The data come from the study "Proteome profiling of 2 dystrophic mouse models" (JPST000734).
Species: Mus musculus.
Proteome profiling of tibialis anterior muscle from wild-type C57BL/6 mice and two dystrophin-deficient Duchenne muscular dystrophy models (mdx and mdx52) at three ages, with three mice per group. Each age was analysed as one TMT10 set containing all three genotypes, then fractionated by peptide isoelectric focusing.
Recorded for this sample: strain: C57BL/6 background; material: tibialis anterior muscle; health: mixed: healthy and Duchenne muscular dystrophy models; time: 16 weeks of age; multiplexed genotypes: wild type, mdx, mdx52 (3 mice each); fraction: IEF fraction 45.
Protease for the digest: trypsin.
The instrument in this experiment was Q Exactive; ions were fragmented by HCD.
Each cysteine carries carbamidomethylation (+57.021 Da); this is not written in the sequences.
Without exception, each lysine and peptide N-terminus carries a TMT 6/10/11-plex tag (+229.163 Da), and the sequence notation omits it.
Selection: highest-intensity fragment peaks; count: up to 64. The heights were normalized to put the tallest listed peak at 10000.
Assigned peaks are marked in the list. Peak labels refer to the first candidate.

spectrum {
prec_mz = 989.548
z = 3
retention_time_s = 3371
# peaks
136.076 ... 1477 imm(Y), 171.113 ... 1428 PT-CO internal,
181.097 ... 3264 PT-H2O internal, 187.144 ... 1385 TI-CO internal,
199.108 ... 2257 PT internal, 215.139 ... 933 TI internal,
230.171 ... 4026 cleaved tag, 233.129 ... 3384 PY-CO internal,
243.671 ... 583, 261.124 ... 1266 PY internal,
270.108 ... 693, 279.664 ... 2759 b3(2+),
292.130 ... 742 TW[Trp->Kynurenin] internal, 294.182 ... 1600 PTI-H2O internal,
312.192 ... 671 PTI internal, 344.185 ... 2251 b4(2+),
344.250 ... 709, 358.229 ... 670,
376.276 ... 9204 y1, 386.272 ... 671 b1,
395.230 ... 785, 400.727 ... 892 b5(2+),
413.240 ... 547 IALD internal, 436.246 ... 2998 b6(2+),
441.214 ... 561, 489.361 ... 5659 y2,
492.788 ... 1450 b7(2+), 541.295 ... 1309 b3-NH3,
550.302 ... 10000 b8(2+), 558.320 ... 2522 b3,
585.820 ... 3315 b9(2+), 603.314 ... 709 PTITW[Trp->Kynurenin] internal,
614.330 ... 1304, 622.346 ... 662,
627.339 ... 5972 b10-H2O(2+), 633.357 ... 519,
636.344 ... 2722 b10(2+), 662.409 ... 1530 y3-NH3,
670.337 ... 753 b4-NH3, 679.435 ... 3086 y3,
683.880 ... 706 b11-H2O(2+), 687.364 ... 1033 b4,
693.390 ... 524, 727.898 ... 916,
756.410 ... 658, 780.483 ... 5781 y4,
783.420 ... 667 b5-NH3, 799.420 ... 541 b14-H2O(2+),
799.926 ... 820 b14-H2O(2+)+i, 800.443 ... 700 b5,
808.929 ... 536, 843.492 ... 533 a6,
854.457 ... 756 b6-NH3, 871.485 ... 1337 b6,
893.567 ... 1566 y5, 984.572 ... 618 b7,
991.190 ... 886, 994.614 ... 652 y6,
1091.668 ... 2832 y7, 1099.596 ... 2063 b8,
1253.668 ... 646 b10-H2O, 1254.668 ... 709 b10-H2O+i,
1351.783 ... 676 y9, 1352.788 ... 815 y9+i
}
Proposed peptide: RGDEIALDATISGSPYPTITW[Trp->Kynurenin]IK
Confidence in the match: 90%
PTMs: oxidation to kynurenine on W21
Molecular formula: C128[13C]8H218N30[15N]2O41
Theoretical neutral mass: 2965.6166 Da
Matched intensity: 91%
Bond coverage: 17 of 22
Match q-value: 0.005
Species: Mus musculus
Neutral mass: 2965.622 Da
Order taken from the database: G2-D3, I11-S14, P15-Y16